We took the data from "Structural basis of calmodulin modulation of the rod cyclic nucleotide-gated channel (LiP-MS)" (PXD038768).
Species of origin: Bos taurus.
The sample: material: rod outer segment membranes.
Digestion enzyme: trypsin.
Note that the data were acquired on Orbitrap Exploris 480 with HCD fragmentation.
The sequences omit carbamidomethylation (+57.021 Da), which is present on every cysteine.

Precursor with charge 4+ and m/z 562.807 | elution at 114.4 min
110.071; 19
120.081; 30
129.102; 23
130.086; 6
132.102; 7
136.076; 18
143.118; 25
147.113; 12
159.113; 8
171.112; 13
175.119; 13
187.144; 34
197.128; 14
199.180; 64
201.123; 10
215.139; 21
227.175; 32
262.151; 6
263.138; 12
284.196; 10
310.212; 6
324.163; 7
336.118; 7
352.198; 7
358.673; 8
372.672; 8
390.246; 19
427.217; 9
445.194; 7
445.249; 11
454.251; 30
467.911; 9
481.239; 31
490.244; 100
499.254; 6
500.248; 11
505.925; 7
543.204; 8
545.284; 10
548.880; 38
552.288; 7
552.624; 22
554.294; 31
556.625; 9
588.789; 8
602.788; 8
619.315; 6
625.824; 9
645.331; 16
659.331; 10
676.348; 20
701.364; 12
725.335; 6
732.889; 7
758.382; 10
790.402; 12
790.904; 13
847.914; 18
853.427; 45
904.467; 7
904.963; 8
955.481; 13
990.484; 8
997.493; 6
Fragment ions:
- y1 +K, 147.113
- y3 +SR, 390.246
- y6 +GGN(+0.98), 619.315
- y8 +PH, 853.427
- y8++, 427.217
- y9 +H, 990.484
- y10++ +L, 552.288
- y11++ +F, 625.824
- y12++ +T, 676.348
- y13++ +I, 732.889
- y14++ +D, 790.402
- y15++ +D, 847.914
- b2 +II, 227.175
- y1-H2O, 129.102
- y1-NH3, 130.086
- a2, 199.180
- internal TLDD, 445.194
- immonium H, 110.071
- immonium F, 120.081
- y14++ 13C, 790.904
Top hit: IILTLDDITFLHPHGGN(+0.98)SRK
Confidence: secure
Also possible: none close
Modified residues: deamidation on N17; Chemical formula: C101H162N28O30; Calculated monoisotopic mass: 2247.2012 Da; Matched intensity: 36%; Cleavages seen: 12 of 19; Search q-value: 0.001; Protein match: Retinal guanylyl cyclase 1 (GUCY2D, P55203); Location: 508-527; Species: Bos taurus